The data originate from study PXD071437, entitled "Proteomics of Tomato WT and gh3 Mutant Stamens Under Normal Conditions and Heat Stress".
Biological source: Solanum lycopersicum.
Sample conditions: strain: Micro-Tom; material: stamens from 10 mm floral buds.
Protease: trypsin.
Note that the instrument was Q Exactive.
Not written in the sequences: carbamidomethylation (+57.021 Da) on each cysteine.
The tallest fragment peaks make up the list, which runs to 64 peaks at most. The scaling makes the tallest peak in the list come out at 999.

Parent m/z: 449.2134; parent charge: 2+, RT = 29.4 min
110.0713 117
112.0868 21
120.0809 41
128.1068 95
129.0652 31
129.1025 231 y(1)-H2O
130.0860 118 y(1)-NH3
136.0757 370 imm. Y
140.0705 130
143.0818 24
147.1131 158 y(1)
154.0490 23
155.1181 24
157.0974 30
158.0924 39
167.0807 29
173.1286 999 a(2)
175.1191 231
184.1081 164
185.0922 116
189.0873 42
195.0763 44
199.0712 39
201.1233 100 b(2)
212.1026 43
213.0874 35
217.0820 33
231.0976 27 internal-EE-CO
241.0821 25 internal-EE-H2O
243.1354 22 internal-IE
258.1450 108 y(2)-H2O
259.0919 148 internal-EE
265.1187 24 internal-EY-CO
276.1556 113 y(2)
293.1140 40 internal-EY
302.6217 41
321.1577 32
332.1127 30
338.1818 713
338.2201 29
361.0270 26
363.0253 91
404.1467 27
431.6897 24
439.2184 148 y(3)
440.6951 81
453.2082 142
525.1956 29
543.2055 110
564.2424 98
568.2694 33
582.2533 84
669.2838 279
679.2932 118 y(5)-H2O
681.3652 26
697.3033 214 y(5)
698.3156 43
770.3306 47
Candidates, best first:
- SIEEYEK (near certain, 99%)
Modifications: none
Theoretical neutral mass: 896.4127 Da
Explained intensity: 47%
Cleavages seen: 4 of 6
Residues whose order the peaks leave open: S1-I2